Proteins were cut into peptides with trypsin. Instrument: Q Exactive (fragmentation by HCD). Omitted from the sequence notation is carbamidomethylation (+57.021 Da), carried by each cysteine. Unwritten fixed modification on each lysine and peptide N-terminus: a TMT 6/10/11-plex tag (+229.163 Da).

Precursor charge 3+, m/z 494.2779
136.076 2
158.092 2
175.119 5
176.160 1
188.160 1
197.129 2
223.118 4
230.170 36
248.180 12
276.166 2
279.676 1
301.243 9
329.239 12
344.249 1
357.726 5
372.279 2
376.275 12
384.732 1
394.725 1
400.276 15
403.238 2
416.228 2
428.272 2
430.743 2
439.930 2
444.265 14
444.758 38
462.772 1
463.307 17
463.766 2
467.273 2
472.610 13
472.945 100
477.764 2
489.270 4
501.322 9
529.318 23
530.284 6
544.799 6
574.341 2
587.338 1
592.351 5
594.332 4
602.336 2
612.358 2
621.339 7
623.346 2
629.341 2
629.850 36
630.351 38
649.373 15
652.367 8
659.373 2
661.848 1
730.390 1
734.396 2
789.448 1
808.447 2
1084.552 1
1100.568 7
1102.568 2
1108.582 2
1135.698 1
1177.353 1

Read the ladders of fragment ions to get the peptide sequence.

Given a precursor m/z of 494.2779 and a charge of 3+, the neutral mass equals 1479.812 Da.

With water plus a proton (19.018) as the starting point, the y ladder from the C-terminus reads:
y1 376.275: +357.257 = K(+229.16)
y2 463.307: +87.032 = S
y3 592.351: +129.044 = E
y4 649.373: +57.022 = G
Last y ion to MH+: 831.45 = an unread stretch

b series, read from the N-terminus, beginning at a proton (1.007):
b1 329.239: +328.232 = V with the terminal +229.16
b2 400.276: +71.037 = A
b3 529.318: +129.042 = E

The complement of y 649.373 lies 303.14 from b 529.318: a gap that may be M(+15.99) + R (this step gives no order)

Reading, N- to C-terminus: VAE[gap 303.14]GESK (unresolved stretches are given as masses).

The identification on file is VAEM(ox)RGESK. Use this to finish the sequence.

- M(ox)R: calculated 303.137, observed 303.14
Its calculated mass is 1479.812 Da, and the precursor gives 1479.812.

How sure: confident, 99%
Peak identities:
230.170 whole tag
301.243 a1
329.239 b1
372.279 a2
376.275 y1
394.725 y5-17^2
400.276 b2
403.238 y5^2
463.307 y2
472.945 parent-64^3
501.322 a3
529.318 b3
574.341 y3-18
592.351 y3
612.358 b4-64
649.373 y4